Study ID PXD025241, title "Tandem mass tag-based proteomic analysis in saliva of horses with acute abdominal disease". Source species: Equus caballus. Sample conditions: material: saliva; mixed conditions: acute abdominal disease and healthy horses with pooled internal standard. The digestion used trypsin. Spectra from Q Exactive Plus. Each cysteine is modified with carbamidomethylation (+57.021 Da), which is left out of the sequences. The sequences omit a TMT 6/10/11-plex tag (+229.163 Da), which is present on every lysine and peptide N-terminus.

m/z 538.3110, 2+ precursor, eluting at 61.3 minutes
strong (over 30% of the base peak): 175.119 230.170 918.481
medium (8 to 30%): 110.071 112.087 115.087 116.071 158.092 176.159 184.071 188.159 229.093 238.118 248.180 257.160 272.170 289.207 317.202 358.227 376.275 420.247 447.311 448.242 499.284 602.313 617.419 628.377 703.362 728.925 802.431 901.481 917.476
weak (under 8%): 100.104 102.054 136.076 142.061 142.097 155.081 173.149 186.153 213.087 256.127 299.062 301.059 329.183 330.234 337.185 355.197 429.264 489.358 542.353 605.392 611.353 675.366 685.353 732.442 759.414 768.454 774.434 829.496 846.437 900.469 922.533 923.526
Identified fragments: imm(R-NH3) (112.087), y_1-NH3 (158.092), y_1 (175.119), tag ion (230.170), PGT-H2O internal (238.118), PGT internal (256.127), y_2-NH3 (257.160), a_1 (289.207), b_1 (317.202), PGTV internal (355.197), a_2 (420.247), b_2 (448.242), b_4 (602.313), y_6-NH3 (611.353), y_6 (628.377), a_5 (675.366), b_5-H2O (685.353), b_5 (703.362), y_7 (759.414), a_6 (774.434), b_6 (802.431)
Sequence: SMPGTVVR
Match probability: 0.99
Chemical formula: C43[13C]4H83N12[15N]O13S
Precursor error: +1.5 ppm
Protein: BPI fold containing family B member 2 (BPIFB2, F6UW76)
Residues: 21-28
Organism: Equus caballus
Measured neutral mass: 1074.607 Da
Cleavage: one end was not made by the enzyme